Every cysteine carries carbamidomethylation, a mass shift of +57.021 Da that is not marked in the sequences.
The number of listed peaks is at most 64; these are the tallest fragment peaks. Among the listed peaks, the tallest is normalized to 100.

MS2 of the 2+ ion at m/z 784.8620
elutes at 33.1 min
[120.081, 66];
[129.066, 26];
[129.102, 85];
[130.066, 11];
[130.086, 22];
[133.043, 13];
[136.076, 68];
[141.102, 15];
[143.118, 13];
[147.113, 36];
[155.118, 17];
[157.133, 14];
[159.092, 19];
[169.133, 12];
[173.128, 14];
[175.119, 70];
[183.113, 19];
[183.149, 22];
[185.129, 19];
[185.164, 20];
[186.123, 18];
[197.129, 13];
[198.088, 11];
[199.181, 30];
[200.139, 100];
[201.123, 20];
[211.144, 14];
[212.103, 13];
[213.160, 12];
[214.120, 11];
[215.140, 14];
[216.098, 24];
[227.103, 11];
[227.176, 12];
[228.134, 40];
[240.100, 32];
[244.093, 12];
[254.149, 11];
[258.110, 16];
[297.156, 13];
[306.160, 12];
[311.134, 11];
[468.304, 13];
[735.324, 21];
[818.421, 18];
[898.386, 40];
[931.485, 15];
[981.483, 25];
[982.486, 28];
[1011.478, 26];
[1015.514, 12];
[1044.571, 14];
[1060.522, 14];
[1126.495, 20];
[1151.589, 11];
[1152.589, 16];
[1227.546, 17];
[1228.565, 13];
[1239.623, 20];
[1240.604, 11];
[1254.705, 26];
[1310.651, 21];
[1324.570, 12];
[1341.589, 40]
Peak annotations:
mz,ion
175.12,y1
306.16,y2
735.32,y5
898.39,y6
1011.48,y7
1126.50,y8
1227.55,y9
1341.59,y10
228.13,b2
1324.57,y10-NH3
200.14,a2
136.08,immonium Y
159.09,immonium W
Top candidate: NINTDIYWNEMR
Assignment confidence: secure
Precursor mass error: +0.3 ppm
Intensity explained: 33%
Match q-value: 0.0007
Neutral mass: 1567.709 Da
Order not shown by the fragments: N1-I2, W8-E10

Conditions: Protein digestion was performed with trypsin. Fragment spectra were generated by HCD and measured on Q Exactive HF.